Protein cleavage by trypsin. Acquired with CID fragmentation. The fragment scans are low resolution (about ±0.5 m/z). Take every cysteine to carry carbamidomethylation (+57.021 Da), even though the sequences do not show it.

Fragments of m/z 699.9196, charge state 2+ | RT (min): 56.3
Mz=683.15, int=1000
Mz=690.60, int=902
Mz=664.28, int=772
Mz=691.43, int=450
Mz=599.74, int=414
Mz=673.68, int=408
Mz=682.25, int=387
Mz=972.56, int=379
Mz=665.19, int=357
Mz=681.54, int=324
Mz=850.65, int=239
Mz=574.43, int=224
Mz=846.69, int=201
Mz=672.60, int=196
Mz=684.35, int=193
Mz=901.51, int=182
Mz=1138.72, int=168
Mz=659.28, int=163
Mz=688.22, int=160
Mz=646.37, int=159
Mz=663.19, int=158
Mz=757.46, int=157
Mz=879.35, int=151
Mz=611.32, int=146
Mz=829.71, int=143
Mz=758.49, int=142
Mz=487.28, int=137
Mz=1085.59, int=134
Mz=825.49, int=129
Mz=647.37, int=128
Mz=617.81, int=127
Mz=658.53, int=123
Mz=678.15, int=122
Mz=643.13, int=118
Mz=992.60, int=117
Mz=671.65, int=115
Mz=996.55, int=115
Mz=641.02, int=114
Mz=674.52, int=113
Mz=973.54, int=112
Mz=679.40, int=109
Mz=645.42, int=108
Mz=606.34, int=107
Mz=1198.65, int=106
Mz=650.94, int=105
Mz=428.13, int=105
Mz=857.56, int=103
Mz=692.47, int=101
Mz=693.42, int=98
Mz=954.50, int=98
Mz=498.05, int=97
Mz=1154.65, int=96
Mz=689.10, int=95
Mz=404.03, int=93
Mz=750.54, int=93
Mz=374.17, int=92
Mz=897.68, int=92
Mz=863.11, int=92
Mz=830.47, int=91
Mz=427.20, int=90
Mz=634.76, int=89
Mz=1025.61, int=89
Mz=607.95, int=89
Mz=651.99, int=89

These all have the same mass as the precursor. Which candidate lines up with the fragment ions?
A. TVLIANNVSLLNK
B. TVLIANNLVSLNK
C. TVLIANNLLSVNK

TVLIANNVSLLNK, labeled A. The b and y ions that match come to 14 for A, 11 for B and 9 for C.

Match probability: 99%
What each peak is:
374.17,y3 +LNK
487.28,y4 +L
574.43,y5 +S
673.68,y6 +V
901.51,y8 +NN
972.56,y9 +A
1085.59,y10 +I
1198.65,y11 +L
599.74,y11++
427.20,b4
825.49,b8
1025.61,b10 +SL
1138.72,b11 +L
690.60,precursor-H2O++
674.52,y6 iso1
973.54,y9 iso1